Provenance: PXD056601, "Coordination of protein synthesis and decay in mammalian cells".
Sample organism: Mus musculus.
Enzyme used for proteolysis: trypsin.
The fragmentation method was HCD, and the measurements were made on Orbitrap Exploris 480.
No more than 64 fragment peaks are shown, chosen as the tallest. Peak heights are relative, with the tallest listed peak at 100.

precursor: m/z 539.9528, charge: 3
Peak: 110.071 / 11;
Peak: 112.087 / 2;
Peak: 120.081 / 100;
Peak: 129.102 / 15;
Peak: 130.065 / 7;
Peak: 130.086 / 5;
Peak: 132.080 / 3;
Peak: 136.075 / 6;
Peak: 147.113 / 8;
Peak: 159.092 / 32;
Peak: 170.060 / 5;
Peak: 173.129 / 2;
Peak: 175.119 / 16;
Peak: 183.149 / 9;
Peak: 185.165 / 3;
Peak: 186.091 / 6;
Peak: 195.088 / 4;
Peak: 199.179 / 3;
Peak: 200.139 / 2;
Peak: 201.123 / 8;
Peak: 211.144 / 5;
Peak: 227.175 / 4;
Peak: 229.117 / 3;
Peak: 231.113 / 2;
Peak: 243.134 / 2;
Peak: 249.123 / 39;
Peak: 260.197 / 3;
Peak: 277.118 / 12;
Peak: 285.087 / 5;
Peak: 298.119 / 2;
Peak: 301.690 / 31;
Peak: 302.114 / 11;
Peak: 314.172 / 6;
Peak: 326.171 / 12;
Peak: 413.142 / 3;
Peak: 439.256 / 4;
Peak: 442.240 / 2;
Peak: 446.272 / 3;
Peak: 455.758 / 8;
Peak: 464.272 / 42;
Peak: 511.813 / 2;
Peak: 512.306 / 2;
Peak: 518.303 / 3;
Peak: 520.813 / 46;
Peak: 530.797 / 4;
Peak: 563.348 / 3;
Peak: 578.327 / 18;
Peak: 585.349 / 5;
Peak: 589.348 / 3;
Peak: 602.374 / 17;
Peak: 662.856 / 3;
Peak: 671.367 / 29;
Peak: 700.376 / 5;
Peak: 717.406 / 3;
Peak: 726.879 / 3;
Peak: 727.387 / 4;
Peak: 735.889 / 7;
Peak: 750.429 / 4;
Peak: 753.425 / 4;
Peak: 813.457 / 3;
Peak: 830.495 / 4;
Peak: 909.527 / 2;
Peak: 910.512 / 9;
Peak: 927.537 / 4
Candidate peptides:
  FEWDLPLDGTLRR (99%)
Modified residues: none | Monoisotopic mass: 1616.8311 Da | Error: +3.4 ppm | Explained intensity: 78% | Bond coverage: 8 of 12 | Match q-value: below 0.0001 | Source protein: Extended synaptotagmin-1 (Esyt1, Q3U7R1) | Protein positions: 1029-1041
Peak annotations: 112.087 is R-NH3 immonium; 120.081 is F immonium; 159.092 is W immonium; 175.119 is y1; 183.149 is int(LP-CO); 201.123 is int(DL-CO); 211.144 is int(LP); 229.117 is int(DL); 249.123 is a2; 277.118 is b2; 301.690 is y5²⁺; 302.114 is int(WD); 326.171 is int(DLP); 439.256 is int(DLPL); 455.758 is y8-NH3²⁺; 464.272 is y8²⁺; 511.813 is y9-H2O²⁺; 512.306 is y9-NH3²⁺; 520.813 is y9²⁺; 578.327 is y10²⁺; 585.349 is y5-NH3; 602.374 is y5; 662.856 is y11-NH3²⁺; 671.367 is y11²⁺; 700.376 is y6-NH3; 717.406 is y6; 726.879 is y12-H2O²⁺; 727.387 is y12-H2O²⁺ M+1; 735.889 is y12²⁺; 813.457 is y7-NH3; 909.527 is y8-H2O; 910.512 is y8-NH3; 927.537 is y8